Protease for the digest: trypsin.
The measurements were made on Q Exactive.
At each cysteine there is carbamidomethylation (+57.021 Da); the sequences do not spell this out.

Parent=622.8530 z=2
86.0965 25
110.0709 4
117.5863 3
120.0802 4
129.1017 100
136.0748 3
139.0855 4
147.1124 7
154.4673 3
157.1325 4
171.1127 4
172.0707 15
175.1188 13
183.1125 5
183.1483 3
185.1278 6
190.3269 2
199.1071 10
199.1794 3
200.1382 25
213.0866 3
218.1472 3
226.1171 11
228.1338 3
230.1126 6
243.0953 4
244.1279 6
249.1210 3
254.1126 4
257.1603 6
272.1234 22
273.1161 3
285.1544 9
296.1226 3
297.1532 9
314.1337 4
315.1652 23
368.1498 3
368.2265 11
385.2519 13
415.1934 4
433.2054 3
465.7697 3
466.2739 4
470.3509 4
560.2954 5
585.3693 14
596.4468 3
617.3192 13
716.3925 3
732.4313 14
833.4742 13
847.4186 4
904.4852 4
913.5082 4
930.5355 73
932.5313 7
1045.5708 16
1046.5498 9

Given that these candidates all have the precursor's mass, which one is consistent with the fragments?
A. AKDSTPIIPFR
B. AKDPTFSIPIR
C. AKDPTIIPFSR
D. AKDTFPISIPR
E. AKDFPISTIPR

The answer is B.

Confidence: secure, 99%
Fragment ions: y1+ = 175.1188 | y3+ = 385.2519 | y5+ = 585.3693 | y6+ = 732.4313 | y7+ = 833.4742 | y8+ = 930.5355 | y8++ = 465.7697 | y9+ = 1045.5708 | b2+ = 200.1382 | b3+ = 315.1652 | y3-NH3+ = 368.2265 | y8-NH3+ = 913.5082 | b2-NH3+ = 183.1125 | b3-H2O+ = 297.1532 | int PT-CO = 171.1127 | int PT = 199.1071 | int DP = 213.0866 | int KD = 244.1279 | int TF = 249.1210 | int DPT-H2O = 296.1226 | int DPT = 314.1337 | int PTFS = 433.2054 | immonium L/I = 86.0965 | immonium F = 120.0802